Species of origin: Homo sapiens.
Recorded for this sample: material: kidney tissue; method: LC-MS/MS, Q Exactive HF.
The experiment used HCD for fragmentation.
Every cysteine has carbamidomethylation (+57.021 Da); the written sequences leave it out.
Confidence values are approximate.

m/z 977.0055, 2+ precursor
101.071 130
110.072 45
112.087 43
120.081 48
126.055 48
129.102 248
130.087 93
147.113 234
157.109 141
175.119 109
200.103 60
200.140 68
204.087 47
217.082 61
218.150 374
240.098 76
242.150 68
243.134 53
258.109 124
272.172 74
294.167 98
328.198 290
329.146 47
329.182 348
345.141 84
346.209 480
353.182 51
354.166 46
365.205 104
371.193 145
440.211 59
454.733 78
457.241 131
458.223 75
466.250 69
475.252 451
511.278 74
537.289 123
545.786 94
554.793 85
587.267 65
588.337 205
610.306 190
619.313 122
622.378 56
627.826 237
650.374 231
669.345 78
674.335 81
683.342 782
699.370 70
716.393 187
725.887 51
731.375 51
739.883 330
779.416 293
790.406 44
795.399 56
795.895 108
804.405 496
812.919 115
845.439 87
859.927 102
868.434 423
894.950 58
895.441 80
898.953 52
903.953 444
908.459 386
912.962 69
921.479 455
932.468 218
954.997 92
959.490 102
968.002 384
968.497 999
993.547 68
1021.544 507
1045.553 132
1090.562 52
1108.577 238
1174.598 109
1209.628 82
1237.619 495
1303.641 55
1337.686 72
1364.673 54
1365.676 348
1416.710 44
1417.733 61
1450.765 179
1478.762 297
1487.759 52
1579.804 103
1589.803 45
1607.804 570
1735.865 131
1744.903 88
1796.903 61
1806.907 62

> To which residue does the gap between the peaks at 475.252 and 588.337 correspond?
Spacing 113.085 -> leucine or isoleucine (L/I), residue mass 113.084.

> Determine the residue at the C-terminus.
Lysine, written K.

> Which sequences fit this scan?
1. RHATALEELSEQLEQAK [0.99]

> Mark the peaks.
101.071 is Imm-Q; 110.072 is Imm-H; 112.087 is Imm-R-NH3; 129.102 is y1-H2O; 130.087 is y1-NH3; 147.113 is y1; 200.103 is internal QA; 200.140 is y2-H2O; 217.082 is internal SE; 218.150 is y2; 240.098 is internal EQ-H2O; 242.150 is internal QL; 243.134 is internal LE; 258.109 is internal EQ; 294.167 is b2; 328.198 is y3-H2O; 329.146 is internal EQA; 329.182 is y3-NH3; 345.141 is internal SEQ; 346.209 is y3; 353.182 is internal EQL-H2O; 365.205 is b3; 371.193 is internal EQL; 454.733 is b8^2+; 457.241 is y4-H2O; 458.223 is y4-NH3; 466.250 is b4; 475.252 is y4; 511.278 is b9^2+; 537.289 is b5; 545.786 is b10-H2O^2+; 554.793 is b10^2+; 588.337 is y5; 610.306 is b11-H2O^2+; 619.313 is b11^2+; 622.378 is a6; 650.374 is b6; 674.335 is b12-H2O^2+; 683.342 is b12^2+; 699.370 is y6-NH3; 716.393 is y6; 731.375 is b13-NH3^2+; 739.883 is b13^2+; 779.416 is b7; 795.399 is b14-H2O^2+; 795.895 is b14-NH3^2+; 804.405 is b14^2+; 845.439 is y7; 859.927 is b15-NH3^2+; 868.434 is b15^2+; 894.950 is b16-H2O^2+; 895.441 is b16-NH3^2+; 898.953 is y16^2+; 903.953 is b16^2+; 908.459 is b8; 932.468 is y8; 968.002 is prec-H2O^2+; 968.497 is prec-NH3^2+; 993.547 is a9; 1021.544 is b9; 1045.553 is y9; 1090.562 is b10-H2O; 1108.577 is b10; 1174.598 is y10; 1209.628 is a11; 1237.619 is b11; 1303.641 is y11; 1337.686 is a12; 1365.676 is b12; 1416.710 is y12; 1450.765 is a13; 1478.762 is b13; 1487.759 is y13; 1579.804 is a14; 1589.803 is b14-H2O; 1607.804 is b14; 1735.865 is b15; 1796.903 is y16; 1806.907 is b16

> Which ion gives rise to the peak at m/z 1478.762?
Peak m/z 1478.762 -> b13: the first 13 residues (RHATALEELSEQL), charge 1+.

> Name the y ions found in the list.
y1, y2, y3, y4, y5, y6, y7, y8, y9, y10, y11, y12, y13 and y16.

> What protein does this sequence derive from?
Myosin-10 (MYH10, P35580), residues 1200 to 1216.